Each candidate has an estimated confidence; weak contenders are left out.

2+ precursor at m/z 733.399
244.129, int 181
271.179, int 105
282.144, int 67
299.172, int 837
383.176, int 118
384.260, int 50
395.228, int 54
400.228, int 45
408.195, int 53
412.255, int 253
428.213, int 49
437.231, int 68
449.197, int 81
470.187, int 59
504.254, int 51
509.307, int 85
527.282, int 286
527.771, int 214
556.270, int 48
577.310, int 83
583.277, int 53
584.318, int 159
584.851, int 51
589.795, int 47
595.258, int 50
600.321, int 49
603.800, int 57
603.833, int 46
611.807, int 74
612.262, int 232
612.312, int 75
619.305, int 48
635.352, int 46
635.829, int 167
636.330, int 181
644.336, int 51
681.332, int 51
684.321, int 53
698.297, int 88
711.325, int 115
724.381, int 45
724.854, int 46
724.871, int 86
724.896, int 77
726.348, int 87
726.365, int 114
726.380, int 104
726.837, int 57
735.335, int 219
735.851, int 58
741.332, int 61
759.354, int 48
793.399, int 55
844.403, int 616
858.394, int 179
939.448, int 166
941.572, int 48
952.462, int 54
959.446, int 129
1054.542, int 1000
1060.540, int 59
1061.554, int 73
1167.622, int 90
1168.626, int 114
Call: NALLPIPQDEIDK, 90%
Mods: none | Calculated mass: 1464.7824 Da | Share of listed intensity explained: 49% | Bonds covered: 4 of 12 | Measured neutral mass: 1464.783 Da | Order not shown by the fragments: N1-L3, P7-K13
Fragment matches: 244.129 y2-H2O; 271.179 a3; 282.144 b3-NH3; 299.172 b3; 384.260 a4; 395.228 b4-NH3; 412.255 b4; 470.187 internal PQDE; 509.307 b5; 527.771 y9++; 584.318 y10++; 698.297 internal PQDEID; 844.403 y7; 1054.542 y9; 1167.622 y10; 1168.626 y10 iso1

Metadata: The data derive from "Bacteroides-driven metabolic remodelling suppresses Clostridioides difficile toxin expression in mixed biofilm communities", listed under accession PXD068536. Source organism: Phocaeicola dorei CL02T00C15. Conditions of this sample: strain: CL02T00C15; medium: SAB+ broth. Protease for the digest: trypsin. The mass spectrometer used for acquisition was timsTOF Pro.